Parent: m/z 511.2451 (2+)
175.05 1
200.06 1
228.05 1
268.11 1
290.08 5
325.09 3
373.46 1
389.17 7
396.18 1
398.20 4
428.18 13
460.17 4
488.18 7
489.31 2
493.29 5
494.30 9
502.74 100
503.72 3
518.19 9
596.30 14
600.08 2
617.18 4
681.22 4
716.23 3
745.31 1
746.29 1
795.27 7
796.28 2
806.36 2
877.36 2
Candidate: unassigned

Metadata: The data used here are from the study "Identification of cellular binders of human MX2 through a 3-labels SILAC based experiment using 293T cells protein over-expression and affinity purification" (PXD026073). The material is from Homo sapiens. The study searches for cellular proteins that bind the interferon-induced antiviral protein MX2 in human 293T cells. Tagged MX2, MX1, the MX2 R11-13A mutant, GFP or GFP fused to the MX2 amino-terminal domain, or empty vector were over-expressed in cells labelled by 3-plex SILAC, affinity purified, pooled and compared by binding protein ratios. Sample details: strain: 293T; material: cell lysate; extract: streptavidin affinity purification. Protease for the digest: trypsin. Spectra were acquired on LTQ Orbitrap Velos. Fragment masses are of low resolution, good to about 0.5 m/z.